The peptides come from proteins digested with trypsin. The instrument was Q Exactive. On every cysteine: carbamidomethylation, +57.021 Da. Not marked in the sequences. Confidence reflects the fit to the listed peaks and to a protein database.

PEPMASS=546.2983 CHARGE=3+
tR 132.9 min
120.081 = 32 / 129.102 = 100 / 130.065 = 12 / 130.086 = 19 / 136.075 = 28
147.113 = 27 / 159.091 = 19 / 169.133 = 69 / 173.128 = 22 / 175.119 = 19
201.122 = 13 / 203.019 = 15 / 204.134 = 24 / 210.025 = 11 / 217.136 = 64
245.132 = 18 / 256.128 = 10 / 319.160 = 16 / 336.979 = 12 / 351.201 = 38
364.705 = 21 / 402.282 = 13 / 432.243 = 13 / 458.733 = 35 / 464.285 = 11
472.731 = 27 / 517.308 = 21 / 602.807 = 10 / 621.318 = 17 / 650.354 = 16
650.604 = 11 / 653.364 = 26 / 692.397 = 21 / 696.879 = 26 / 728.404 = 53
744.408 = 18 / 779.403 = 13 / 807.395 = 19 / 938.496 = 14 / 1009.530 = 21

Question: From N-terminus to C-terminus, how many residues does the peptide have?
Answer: It has 15 residues.

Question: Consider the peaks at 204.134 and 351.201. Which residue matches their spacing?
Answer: The spacing of 147.067 matches phenylalanine (F), whose residue mass is 147.068.

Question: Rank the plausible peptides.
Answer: IMSPAKATEMLIFGK
Confidence in the match: very high

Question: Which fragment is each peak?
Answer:
147.11 y1
204.13 y2
351.20 y3
464.29 y4
938.50 y8
1009.53 y9
653.36 y12^2+
696.88 y13^2+
245.13 b2
129.10 y1-H2O
130.09 y1-NH3
217.14 a2
256.13 int(SPA)
120.08 immonium F

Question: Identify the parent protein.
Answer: Enoyl-CoA delta isomerase 2 (ECI2, O75521, Homo sapiens), residues 290 to 304.

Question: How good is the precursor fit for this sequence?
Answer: The calculated m/z is 546.2982, so the error is +0.2 ppm.